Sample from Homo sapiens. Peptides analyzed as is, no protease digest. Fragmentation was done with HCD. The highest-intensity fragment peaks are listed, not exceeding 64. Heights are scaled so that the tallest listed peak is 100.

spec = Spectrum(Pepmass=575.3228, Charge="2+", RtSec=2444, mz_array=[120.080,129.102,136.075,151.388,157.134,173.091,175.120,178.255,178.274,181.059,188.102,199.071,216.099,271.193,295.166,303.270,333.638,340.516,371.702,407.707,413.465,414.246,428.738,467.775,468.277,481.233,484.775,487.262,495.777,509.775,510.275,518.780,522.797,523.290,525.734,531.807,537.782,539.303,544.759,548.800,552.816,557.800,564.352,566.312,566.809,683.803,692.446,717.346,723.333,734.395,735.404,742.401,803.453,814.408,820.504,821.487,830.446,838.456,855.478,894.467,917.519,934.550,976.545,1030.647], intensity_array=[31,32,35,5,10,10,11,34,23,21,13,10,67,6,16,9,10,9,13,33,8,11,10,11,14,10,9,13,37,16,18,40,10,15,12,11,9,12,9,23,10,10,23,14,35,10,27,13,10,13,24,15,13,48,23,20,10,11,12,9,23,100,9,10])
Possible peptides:
1. SQNQKRLYI (99%)
Modified residues: none
Elemental formula: C50H84N16O15
Bonds covered: 8 of 8
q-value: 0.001
Protein match: N-alpha-acetyltransferase 50 (NAA50, Q9GZZ1)
Protein's organism: Homo sapiens
Marked peaks: {"y2": 295.166, "y4": 564.352, "y5": 692.446, "y6": 820.504, "y7": 934.550, "y7++": 467.775, "y8++": 531.807, "b2": 216.099, "b6": 742.401, "b6++": 371.702, "b7": 855.478, "b8++": 509.775, "y7-NH3": 917.519, "y8-NH3++": 523.290, "b2-NH3": 199.071, "b7-NH3": 838.456, "a2": 188.102, "parent-H2O++": 566.312, "parent-NH3++": 566.809, "immonium Y": 136.075, "y7++ isotope": 468.277, "b8++ isotope": 510.275}